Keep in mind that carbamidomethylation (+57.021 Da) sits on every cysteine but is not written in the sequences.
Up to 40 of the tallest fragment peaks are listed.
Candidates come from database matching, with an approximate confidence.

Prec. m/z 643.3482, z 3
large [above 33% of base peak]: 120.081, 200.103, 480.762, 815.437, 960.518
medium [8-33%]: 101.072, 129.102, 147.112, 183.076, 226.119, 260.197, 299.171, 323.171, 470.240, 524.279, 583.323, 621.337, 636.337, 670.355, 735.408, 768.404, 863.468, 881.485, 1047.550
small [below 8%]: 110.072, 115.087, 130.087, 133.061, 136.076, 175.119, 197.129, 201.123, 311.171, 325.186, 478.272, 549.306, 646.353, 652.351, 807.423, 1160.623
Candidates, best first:
- AQVPPQFISPQVSASMLK - firm
Chemical formula: C87H142N22O25S
Bond coverage: 13 of 17
From protein: Trinucleotide repeat-containing gene 6B protein (TNRC6B, Q9UPQ9)
Protein's organism: Homo sapiens
Precursor neutral mass: 1927.023 Da
Residues the ladder does not order: A1-Q2, P4-Q6, S15-M16
Identified fragments: 101.072 [imm. Q], 120.081 [imm. F], 129.102 [y1-H2O], 130.087 [y1-NH3], 147.112 [y1], 183.076 [b2-NH3], 197.129 [internal VP], 200.103 [b2], 201.123 [internal IS], 226.119 [internal PQ], 260.197 [y2], 299.171 [b3], 323.171 [internal PPQ], 325.186 [internal QVP], 470.240 [internal PPQF], 478.272 [y4], 480.762 [y9^2], 524.279 [y10^2], 549.306 [y5], 583.323 [internal PPQFI], 621.337 [b6], 636.337 [y6], 670.355 [internal PPQFIS], 735.408 [y7], 768.404 [b7], 815.437 [y15^2], 863.468 [y8], 881.485 [b8], 960.518 [y9], 1047.550 [y10]

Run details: Material from Homo sapiens was analysed. Sample conditions: strain: HEK293T; medium: DMEM with 10% fetal calf serum and 2 mM glutamine; method: Q Exactive, HCD, label-free. Digested with trypsin. The data were collected using HCD fragmentation.